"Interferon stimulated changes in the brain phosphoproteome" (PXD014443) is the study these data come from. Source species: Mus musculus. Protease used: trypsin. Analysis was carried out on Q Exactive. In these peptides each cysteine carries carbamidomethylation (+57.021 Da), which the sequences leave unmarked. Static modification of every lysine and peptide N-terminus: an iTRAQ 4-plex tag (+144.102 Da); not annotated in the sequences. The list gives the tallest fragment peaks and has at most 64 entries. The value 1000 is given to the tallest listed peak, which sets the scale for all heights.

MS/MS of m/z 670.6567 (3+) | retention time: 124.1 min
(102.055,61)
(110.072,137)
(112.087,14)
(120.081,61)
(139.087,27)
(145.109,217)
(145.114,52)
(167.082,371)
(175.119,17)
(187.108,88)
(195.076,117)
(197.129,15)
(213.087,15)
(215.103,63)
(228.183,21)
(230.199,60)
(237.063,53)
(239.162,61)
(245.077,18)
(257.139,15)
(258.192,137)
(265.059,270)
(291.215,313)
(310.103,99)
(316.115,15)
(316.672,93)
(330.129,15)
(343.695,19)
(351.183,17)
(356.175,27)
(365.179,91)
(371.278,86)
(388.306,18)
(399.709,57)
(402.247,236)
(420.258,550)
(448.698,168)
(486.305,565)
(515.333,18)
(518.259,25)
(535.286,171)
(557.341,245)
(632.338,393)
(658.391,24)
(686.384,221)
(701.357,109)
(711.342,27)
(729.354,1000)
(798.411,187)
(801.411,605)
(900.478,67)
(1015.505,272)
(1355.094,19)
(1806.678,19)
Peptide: LLDAEDVDVPS(+79.97)PDEK
Confidence in the match: 99%
Next best: none
Modified residues: phosphorylation on S11
Elemental formula: C78[13C]6H137N18[15N]2O34P
Calculated monoisotopic mass: 2008.9486 Da
Precursor mass error: -0.1 ppm
Share of listed intensity explained: 71%
Protein match: Microtubule-actin cross-linking factor 1, isoforms 1/2/3/4 (Macf1, Q9QXZ0)
Observed mass: 2008.948 Da
Annotation:
(102.055,61) [Imm-E]
(110.072,137) [?]
(112.087,14) [?]
(120.081,61) [?]
(139.087,27) [?]
(145.109,217) [intact tag]
(145.114,52) [?]
(167.082,371) [?]
(175.119,17) [?]
(187.108,88) [internal DV-CO]
(195.076,117) [?]
(197.129,15) [internal VP]
(213.087,15) [internal PD]
(215.103,63) [internal DV]
(228.183,21) [?]
(230.199,60) [a1]
(237.063,53) [internal PS(+79.97)-CO]
(239.162,61) [?]
(245.077,18) [internal ED]
(257.139,15) [?]
(258.192,137) [b1]
(265.059,270) [internal PS(+79.97)]
(291.215,313) [y1]
(310.103,99) [?]
(316.115,15) [internal DAE]
(316.672,93) [y4^2]
(330.129,15) [internal DVD]
(343.695,19) [?]
(351.183,17) [y5-H3PO4^2]
(356.175,27) [?]
(365.179,91) [?]
(371.278,86) [b2]
(388.306,18) [?]
(399.709,57) [y6-H3PO4^2]
(402.247,236) [y2-H2O]
(420.258,550) [y2]
(448.698,168) [y6^2]
(486.305,565) [b3]
(515.333,18) [?]
(518.259,25) [y3-NH3]
(535.286,171) [y3]
(557.341,245) [b4]
(632.338,393) [y4]
(658.391,24) [a5]
(686.384,221) [b5]
(701.357,109) [y5-H3PO4]
(711.342,27) [?]
(729.354,1000) [?]
(798.411,187) [y6-H3PO4]
(801.411,605) [b6]
(900.478,67) [b7]
(1015.505,272) [b8]
(1355.094,19) [?]
(1806.678,19) [?]